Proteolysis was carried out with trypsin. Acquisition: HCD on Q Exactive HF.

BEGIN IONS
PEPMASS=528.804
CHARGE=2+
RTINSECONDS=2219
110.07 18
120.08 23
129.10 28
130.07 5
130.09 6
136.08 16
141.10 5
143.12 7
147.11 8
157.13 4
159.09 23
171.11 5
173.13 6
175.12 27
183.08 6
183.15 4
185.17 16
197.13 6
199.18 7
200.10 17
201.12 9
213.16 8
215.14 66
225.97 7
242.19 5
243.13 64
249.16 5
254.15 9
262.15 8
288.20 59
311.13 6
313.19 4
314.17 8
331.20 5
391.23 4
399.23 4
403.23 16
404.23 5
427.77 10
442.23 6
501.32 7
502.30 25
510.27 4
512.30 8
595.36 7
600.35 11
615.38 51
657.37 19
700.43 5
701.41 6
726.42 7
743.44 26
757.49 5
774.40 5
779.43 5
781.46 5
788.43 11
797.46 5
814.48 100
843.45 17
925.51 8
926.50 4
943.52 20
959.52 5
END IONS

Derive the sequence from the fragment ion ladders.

The precursor, m/z 528.804 with charge state 2+, has neutral mass 1055.593 Da.

The y ions, taken from the C-terminus, build up from water plus a proton (19.018):
y1 175.12: +156.10 = R
y2 288.20: +113.08 = L/I
y3 403.23: +115.03 = D
y4 502.30: +99.07 = V
y5 615.38: +113.08 = L/I
y6 743.44: +128.06 = Q
y7 814.48: +71.04 = A
y8 943.52: +129.04 = E
Difference between MH+ and the last y ion: 113.08 = L/I

The b ladder begins at 1.007 (a proton) and is read from the N-terminus:
b2 243.13: +242.12 = a gap that could be E + L/I, or K + N
b3 314.17: +71.04 = A
b4 442.23: +128.06 = Q

With a calculated mass of 1055.598 Da, LEAQLVDLR is the matched peptide. Telling L from I takes more than these masses.

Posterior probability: 99%
Peak annotations: 175.12 (y(1)), 185.17 (int(LV-CO)), 200.10 (int(AQ)), 213.16 (int(LV)), 215.14 (a(2)), 243.13 (b(2)), 288.20 (y(2)), 313.19 (int(AQL)), 314.17 (b(3)), 399.23 (y(7)-NH3^2), 403.23 (y(3)), 442.23 (b(4)), 502.30 (y(4)), 615.38 (y(5)), 726.42 (y(6)-NH3), 743.44 (y(6)), 797.46 (y(7)-NH3), 814.48 (y(7)), 925.51 (y(8)-H2O), 926.50 (y(8)-NH3), 943.52 (y(8))